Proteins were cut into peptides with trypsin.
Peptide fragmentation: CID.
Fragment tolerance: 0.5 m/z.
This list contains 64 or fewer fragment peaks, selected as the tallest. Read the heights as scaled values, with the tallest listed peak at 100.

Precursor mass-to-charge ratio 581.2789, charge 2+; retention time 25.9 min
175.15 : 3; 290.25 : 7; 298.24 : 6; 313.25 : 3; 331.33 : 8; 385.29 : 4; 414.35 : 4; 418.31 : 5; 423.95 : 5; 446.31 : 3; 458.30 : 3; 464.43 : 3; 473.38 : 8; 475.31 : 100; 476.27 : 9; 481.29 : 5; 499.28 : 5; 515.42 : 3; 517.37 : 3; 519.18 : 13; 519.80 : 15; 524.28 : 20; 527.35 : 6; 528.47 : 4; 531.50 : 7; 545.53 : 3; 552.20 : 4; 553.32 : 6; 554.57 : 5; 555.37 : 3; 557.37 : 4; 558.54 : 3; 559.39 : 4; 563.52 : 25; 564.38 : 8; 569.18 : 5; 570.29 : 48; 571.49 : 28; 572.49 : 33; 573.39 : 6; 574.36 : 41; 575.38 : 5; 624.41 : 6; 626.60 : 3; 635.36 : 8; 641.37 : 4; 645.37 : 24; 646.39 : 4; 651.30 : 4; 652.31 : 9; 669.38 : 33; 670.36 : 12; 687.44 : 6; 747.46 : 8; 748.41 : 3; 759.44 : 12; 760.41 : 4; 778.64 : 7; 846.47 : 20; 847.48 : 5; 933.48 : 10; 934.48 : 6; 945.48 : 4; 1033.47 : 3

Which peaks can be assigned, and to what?
y1 +R = 175.15; y2 +D = 290.25; y3 +Q = 418.31; y4 +G = 475.31; y5 +V = 574.36; y6 +A = 645.37; y7 +N = 759.44; y8 +S = 846.47; y9 +V = 945.48; y9++ = 473.38; b5 = 517.37; b7 +AV = 687.44; y4-NH3 = 458.30; y5-NH3 = 557.37; b3-H2O = 298.24; b4-H2O = 385.29; b5-H2O = 499.28; b6-H2O = 570.29; b7-H2O = 669.38; parent-H2O++ = 572.49; y4 iso1 = 476.27; y5 iso1 = 575.38; y6 iso1 = 646.39; y7 iso1 = 760.41; y8 iso1 = 847.48

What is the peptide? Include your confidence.
ESVSNAVGQDR, high, 99%

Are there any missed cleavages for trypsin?
None.

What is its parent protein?
LRAT domain-containing protein (A0A8W8NSX0), residues 73 to 83.